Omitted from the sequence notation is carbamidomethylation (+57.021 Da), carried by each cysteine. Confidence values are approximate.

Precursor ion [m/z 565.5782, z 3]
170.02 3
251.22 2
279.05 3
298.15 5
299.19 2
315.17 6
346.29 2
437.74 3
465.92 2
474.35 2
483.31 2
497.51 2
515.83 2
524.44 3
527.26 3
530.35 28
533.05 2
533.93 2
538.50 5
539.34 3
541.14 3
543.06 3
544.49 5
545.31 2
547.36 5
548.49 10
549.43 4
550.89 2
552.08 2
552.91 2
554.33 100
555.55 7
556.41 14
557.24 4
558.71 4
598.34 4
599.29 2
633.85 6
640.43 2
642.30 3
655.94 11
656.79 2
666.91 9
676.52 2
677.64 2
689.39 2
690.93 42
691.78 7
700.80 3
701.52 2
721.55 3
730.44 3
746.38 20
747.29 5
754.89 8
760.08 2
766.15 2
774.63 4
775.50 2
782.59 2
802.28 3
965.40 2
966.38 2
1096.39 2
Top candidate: WQNAVMYCTCPHK 99%
Modified residues: only the fixed ones
Precursor error: -2.1 ppm
Bond coverage: 9 of 12
Residues the ladder does not order: C10-K13
Fragment assignments:
170.02 3 [?]
251.22 2 [?]
279.05 3 [?]
298.15 5 [b2-NH3]
299.19 2 [?]
315.17 6 [b2]
346.29 2 [?]
437.74 3 [?]
465.92 2 [?]
474.35 2 [?]
483.31 2 [?]
497.51 2 [?]
515.83 2 [?]
524.44 3 [?]
527.26 3 [b8++]
530.35 28 [?]
533.05 2 [?]
533.93 2 [?]
538.50 5 [?]
539.34 3 [?]
541.14 3 [y4]
543.06 3 [?]
544.49 5 [?]
545.31 2 [?]
547.36 5 [?]
548.49 10 [y8++]
549.43 4 [?]
550.89 2 [?]
552.08 2 [?]
552.91 2 [?]
554.33 100 [?]
555.55 7 [?]
556.41 14 [?]
557.24 4 [?]
558.71 4 [?]
598.34 4 [y9++]
599.29 2 [?]
633.85 6 [y10++]
640.43 2 [?]
642.30 3 [y5]
655.94 11 [?]
656.79 2 [?]
666.91 9 [?]
676.52 2 [?]
677.64 2 [?]
689.39 2 [?]
690.93 42 [y11++]
691.78 7 [?]
700.80 3 [?]
701.52 2 [?]
721.55 3 [?]
730.44 3 [b6]
746.38 20 [?]
747.29 5 [?]
754.89 8 [y12++]
760.08 2 [?]
766.15 2 [?]
774.63 4 [?]
775.50 2 [?]
782.59 2 [?]
802.28 3 [y6]
965.40 2 [y7]
966.38 2 [?]
1096.39 2 [y8]

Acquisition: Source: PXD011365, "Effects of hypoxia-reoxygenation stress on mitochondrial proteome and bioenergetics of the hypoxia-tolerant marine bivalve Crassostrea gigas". The sample derives from Magallana gigas. Recorded for this sample: material: gill mitochondria; extract: phosphoprotein-enriched mitochondrial proteins. Enzymatic digestion was performed using trypsin. Method used for fragmentation: CID. Fragments were measured at unit resolution, so match them within 0.5 m/z.